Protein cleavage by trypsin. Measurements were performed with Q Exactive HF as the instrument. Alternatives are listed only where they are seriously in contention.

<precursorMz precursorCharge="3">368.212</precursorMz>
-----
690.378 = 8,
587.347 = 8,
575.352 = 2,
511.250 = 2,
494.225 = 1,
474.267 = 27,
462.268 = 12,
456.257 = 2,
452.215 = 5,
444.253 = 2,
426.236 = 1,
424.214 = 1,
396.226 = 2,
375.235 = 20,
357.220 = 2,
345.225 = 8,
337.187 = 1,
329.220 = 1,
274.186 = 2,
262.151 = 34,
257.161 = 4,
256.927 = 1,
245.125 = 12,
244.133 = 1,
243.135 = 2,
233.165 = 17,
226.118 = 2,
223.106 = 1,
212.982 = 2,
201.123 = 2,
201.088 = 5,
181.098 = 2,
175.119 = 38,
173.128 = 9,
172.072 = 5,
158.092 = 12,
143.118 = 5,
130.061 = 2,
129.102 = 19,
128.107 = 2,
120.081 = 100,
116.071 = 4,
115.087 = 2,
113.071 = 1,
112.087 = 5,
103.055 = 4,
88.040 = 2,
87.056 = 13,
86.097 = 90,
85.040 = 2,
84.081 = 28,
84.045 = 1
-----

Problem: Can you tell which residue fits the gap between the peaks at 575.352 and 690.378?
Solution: The residue matching the gap of 115.026 is aspartate (D), residue mass 115.027.

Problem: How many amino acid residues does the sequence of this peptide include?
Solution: Residue count: 10.

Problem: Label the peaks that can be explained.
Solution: imm. K-NH3 (84.081), imm. L/I (86.097), a1 (87.056), imm. D (88.040), imm. R-NH3 (112.087), y1-NH3 (158.092), b2 (172.072), int(LS-CO) (173.128), y1 (175.119), int(LS) (201.123), y2-NH3 (245.125), a3 (257.161), y2 (262.151), y3 (375.235), b4-NH3 (396.226), y4-H2O (444.253), y4 (462.268), b5-NH3 (511.250), y5 (575.352), y6 (690.378)

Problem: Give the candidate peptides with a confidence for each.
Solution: NGLKDLSISR
How sure: 0.99

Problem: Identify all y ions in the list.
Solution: y1, y2, y3, y4, y5 and y6.

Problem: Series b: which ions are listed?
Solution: b2.

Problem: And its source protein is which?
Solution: Methionine--tRNA ligase (metG, A0A147EYG1, Microbacterium testaceum), residues 207 to 216.

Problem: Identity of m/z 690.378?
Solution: The annotation at m/z 690.378 is y6, which stands for the last 6 residues (DLSISR), charge 1+.